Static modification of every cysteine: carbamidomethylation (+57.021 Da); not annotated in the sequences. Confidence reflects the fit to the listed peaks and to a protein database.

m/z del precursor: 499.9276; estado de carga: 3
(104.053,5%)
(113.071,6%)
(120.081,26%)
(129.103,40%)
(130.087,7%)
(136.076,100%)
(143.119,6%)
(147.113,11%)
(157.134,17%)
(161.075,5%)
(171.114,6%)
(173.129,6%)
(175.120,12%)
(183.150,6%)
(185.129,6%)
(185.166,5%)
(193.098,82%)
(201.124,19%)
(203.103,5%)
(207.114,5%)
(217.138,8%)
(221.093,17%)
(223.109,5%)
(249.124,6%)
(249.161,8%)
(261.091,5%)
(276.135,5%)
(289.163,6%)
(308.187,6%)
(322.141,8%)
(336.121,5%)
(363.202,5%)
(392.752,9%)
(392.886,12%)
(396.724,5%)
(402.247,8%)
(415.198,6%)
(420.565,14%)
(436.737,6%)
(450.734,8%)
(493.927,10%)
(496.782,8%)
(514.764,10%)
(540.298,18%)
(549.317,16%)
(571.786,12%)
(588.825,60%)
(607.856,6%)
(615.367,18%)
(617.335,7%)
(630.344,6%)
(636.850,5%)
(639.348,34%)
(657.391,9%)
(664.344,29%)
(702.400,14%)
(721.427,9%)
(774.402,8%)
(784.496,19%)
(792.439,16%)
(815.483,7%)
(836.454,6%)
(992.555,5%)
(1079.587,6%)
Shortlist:
  GYTPSSIKDFINR: confident, 99%
Modifications: none | Chemical formula: C67H104N18O21 | Monoisotopic mass: 1496.7623 Da | Matched intensity: 59% | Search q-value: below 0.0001 | Neutral mass: 1496.761 Da | Order not fixed by the main ion series: G1-Y2, S6-I7
Annotated peaks:
(104.053,5%) (unknown)
(113.071,6%) (unknown)
(120.081,26%) (immonium F)
(129.103,40%) (unknown)
(130.087,7%) (unknown)
(136.076,100%) (immonium Y)
(143.119,6%) (unknown)
(147.113,11%) (unknown)
(157.134,17%) (unknown)
(161.075,5%) (unknown)
(171.114,6%) (unknown)
(173.129,6%) (int(SI-CO))
(175.120,12%) (y1+)
(183.150,6%) (unknown)
(185.129,6%) (unknown)
(185.166,5%) (unknown)
(193.098,82%) (a2+)
(201.124,19%) (int(SI))
(203.103,5%) (unknown)
(207.114,5%) (unknown)
(217.138,8%) (unknown)
(221.093,17%) (b2+)
(223.109,5%) (unknown)
(249.124,6%) (unknown)
(249.161,8%) (unknown)
(261.091,5%) (unknown)
(276.135,5%) (unknown)
(289.163,6%) (y2+)
(308.187,6%) (unknown)
(322.141,8%) (b3+)
(336.121,5%) (unknown)
(363.202,5%) (unknown)
(392.752,9%) (unknown)
(392.886,12%) (y10+++)
(396.724,5%) (y6++)
(402.247,8%) (y3+)
(415.198,6%) (unknown)
(420.565,14%) (unknown)
(436.737,6%) (unknown)
(450.734,8%) (unknown)
(493.927,10%) (precursor-H2O+++)
(496.782,8%) (y8++)
(514.764,10%) (unknown)
(540.298,18%) (y9++)
(549.317,16%) (y4+)
(571.786,12%) (unknown)
(588.825,60%) (y10++)
(607.856,6%) (unknown)
(615.367,18%) (unknown)
(617.335,7%) (unknown)
(630.344,6%) (y11-H2O++)
(636.850,5%) (unknown)
(639.348,34%) (y11++)
(657.391,9%) (unknown)
(664.344,29%) (y5+)
(702.400,14%) (unknown)
(721.427,9%) (unknown)
(774.402,8%) (unknown)
(784.496,19%) (unknown)
(792.439,16%) (y6+)
(815.483,7%) (unknown)
(836.454,6%) (unknown)
(992.555,5%) (y8+)
(1079.587,6%) (y9+)

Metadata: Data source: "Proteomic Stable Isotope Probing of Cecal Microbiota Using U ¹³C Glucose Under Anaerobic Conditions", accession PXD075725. The proteins underwent trypsin digestion. Fragmentation: HCD; instrument: Orbitrap Fusion Lumos.